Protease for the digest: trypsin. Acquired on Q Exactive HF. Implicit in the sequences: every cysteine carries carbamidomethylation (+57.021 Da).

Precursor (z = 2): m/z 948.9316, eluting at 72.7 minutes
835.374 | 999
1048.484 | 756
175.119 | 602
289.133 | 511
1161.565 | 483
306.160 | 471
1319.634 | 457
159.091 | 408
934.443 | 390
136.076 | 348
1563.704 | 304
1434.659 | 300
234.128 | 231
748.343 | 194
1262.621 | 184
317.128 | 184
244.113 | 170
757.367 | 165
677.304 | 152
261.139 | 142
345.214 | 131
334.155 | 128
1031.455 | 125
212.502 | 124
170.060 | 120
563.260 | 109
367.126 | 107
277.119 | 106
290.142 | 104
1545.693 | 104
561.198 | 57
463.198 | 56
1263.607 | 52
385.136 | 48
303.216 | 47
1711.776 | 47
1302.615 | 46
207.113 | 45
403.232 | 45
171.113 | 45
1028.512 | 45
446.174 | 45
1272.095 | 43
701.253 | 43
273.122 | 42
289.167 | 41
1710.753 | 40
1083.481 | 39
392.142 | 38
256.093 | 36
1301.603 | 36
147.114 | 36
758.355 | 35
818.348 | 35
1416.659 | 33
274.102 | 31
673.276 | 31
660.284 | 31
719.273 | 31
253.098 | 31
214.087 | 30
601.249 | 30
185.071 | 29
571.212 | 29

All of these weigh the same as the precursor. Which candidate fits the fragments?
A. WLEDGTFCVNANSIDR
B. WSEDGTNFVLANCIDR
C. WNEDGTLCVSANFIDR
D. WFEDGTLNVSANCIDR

The answer is D.

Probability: 99%
Peak assignments:
  159.091 immonium W
  175.119 y1
  256.093 internal DGT-H2O
  273.122 y2-NH3
  274.102 internal DGT
  277.119 internal FE
  290.142 y2
  306.160 a2
  334.155 b2
  392.142 internal FED
  403.232 y3
  463.198 b3
  563.260 y4
  660.284 y5-NH3
  677.304 y5
  748.343 y6
  818.348 y7-NH3
  835.374 y7
  934.443 y8
  1031.455 y9-NH3
  1048.484 y9
  1161.565 y10
  1262.621 y11
  1302.615 y12-NH3
  1319.634 y12
  1416.659 y13-H2O
  1434.659 y13
  1545.693 y14-H2O
  1563.704 y14
  1710.753 y15